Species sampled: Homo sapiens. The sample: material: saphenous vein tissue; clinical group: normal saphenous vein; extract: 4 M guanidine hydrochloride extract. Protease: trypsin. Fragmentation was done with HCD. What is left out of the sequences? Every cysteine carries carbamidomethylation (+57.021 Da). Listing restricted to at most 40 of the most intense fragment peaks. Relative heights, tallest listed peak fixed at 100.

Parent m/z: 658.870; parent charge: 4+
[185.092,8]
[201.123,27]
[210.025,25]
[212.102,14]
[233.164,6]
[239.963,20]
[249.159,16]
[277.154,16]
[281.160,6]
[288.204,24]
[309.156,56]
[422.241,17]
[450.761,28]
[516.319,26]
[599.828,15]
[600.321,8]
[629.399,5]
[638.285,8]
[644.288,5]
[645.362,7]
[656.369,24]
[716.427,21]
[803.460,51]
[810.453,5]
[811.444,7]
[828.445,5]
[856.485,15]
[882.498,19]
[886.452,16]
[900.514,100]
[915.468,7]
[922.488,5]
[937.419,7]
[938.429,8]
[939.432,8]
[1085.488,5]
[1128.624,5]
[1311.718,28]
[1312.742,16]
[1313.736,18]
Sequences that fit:
* LYISKN(+0.98)HLVEIPPNLPSSLVELR 90%
Elemental formula: C121H198N30O35; Calculated mass: 2631.4636 Da; Bonds covered: 10 of 22; Organism: Homo sapiens; Measured neutral mass: 2631.451 Da; Residues whose order the peaks leave open: L1-Y2, I3-E10, P12-N14, V20-E21, L22-R23
Peak annotations:
[185.092,8] (internal PS)
[201.123,27] (internal IS)
[210.025,25] (unknown)
[212.102,14] (internal PN)
[233.164,6] (unknown)
[239.963,20] (unknown)
[249.159,16] (a(2))
[277.154,16] (b(2))
[281.160,6] (unknown)
[288.204,24] (y(2))
[309.156,56] (internal PPN)
[422.241,17] (internal IPPN)
[450.761,28] (y(8)++)
[516.319,26] (y(4))
[599.828,15] (b(10)++)
[600.321,8] (unknown)
[629.399,5] (y(5))
[638.285,8] (unknown)
[644.288,5] (unknown)
[645.362,7] (unknown)
[656.369,24] (b(11)++)
[716.427,21] (y(6))
[803.460,51] (y(7))
[810.453,5] (b(14)++)
[811.444,7] (unknown)
[828.445,5] (unknown)
[856.485,15] (unknown)
[882.498,19] (y(8)-H2O)
[886.452,16] (unknown)
[900.514,100] (y(8))
[915.468,7] (unknown)
[922.488,5] (unknown)
[937.419,7] (unknown)
[938.429,8] (unknown)
[939.432,8] (unknown)
[1085.488,5] (unknown)
[1128.624,5] (unknown)
[1311.718,28] (b(11))
[1312.742,16] (unknown)
[1313.736,18] (unknown)